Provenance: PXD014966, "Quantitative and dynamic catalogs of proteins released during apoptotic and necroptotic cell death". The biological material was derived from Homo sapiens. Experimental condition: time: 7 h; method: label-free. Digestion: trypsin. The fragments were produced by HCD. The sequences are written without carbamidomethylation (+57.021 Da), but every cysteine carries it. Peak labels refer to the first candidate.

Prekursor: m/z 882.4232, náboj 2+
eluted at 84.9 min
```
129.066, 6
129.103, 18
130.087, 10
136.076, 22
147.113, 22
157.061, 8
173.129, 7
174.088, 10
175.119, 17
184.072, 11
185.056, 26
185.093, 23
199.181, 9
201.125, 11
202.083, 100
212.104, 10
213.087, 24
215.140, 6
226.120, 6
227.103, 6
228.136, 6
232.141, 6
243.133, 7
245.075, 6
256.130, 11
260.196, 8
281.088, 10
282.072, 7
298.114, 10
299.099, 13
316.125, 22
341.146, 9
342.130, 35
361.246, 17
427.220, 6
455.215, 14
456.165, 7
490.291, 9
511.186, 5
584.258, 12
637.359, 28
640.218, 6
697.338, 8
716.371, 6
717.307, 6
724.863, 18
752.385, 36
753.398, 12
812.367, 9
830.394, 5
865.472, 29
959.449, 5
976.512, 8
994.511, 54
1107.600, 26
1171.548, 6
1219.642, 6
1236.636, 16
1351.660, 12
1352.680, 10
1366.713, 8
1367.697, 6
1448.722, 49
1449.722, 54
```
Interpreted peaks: 147.113 is y1 +K | 260.196 is y2 +L | 361.246 is y3 +T | 490.291 is y4 +E | 637.359 is y5 +F | 752.385 is y6 +D | 865.472 is y7 +I | 994.511 is y8 +E | 1107.600 is y9 +I | 1236.636 is y10 +E | 1351.660 is y11 +D | 1448.722 is y12 +P | 724.863 is y12++ | 202.083 is b2 +NS | 316.125 is b3 +N | 129.103 is y1-H2O | 130.087 is y1-NH3 | 976.512 is y8-H2O | 184.072 is b2-H2O | 185.056 is b2-NH3 | 298.114 is b3-H2O | 299.099 is b3-NH3 | 511.186 is b5-NH3 | 640.218 is b6-NH3 | 174.088 is a2 | 185.093 is int(PD-CO) | 212.104 is int(NP) | 213.087 is int(PD) | 215.140 is int(TL) | 243.133 is int(EI) | 342.130 is int(PDE) | 455.215 is int(PDEI) | 584.258 is int(PDEIE) | 697.338 is int(PDEIEI) | 1449.722 is y12 M+1
Possible sequences:
1) NSNPDEIEIDFETLK	near certain, 99%
Modified residues: none | Elemental formula: C76H118N18O30 | Calculated mass: 1762.8261 Da | Precursor mass error: +3.2 ppm | Cleavages seen: 13 of 14 | Neutral mass: 1762.832 Da | Stretches of unproven order: N1-S2